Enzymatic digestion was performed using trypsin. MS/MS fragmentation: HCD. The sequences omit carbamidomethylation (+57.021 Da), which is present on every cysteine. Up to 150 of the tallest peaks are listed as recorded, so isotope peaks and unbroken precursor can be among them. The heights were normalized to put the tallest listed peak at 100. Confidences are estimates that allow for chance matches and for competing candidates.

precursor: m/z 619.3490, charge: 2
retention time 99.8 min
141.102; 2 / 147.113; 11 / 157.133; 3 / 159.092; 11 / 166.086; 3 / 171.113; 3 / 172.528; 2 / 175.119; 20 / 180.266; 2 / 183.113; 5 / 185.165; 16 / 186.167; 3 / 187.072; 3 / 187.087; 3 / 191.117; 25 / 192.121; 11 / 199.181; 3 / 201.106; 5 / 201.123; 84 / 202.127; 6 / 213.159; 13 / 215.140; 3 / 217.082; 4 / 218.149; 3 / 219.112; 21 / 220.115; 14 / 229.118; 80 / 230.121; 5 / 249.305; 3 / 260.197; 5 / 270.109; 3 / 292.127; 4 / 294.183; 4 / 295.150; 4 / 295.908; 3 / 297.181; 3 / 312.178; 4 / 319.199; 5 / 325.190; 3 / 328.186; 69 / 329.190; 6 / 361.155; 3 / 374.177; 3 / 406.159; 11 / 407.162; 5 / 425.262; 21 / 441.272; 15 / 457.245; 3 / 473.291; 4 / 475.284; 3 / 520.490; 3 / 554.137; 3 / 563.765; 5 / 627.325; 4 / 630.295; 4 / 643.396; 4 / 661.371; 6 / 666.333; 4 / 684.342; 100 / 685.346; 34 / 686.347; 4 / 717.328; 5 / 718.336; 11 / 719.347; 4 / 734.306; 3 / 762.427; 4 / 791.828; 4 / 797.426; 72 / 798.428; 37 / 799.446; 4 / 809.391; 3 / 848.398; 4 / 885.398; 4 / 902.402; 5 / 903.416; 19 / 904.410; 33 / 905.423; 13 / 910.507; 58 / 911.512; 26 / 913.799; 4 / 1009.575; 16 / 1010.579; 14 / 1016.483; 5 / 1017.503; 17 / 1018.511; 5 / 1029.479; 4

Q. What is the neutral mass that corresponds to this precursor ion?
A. Evaluating 2 × (m/z − 1.00728) gives 1236.683 Da.

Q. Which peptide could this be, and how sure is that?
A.
* DIVLLGSDLHR - almost certain, 99%

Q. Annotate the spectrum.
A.
m/z 171.113: internal-LG
m/z 175.119: y1
m/z 185.165: internal-IV-CO
m/z 186.167: internal-IV-CO M+1
m/z 201.123: a2
m/z 202.127: a2 M+1
m/z 213.159: internal-IV
m/z 229.118: b2
m/z 230.121: b2 M+1
m/z 295.150: y2-NH3
m/z 312.178: y2
m/z 328.186: b3
m/z 329.190: b3 M+1
m/z 425.262: y3
m/z 441.272: b4
m/z 627.325: y5
m/z 666.333: y6-H2O
m/z 684.342: y6
m/z 685.346: y6 M+1
m/z 686.347: y6 M+2
m/z 797.426: y7
m/z 798.428: y7 M+1
m/z 910.507: y8
m/z 911.512: y8 M+1
m/z 1009.575: y9
m/z 1010.579: y9 M+1

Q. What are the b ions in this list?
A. b2, b3 and b4.

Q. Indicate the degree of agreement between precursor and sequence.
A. Calculated m/z: 619.3486; error: +0.7 ppm.

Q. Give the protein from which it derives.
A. Uncharacterized protein (B9G79_13645, A0A1Z3NAR3, Bdellovibrio bacteriovorus), residues 95 to 105.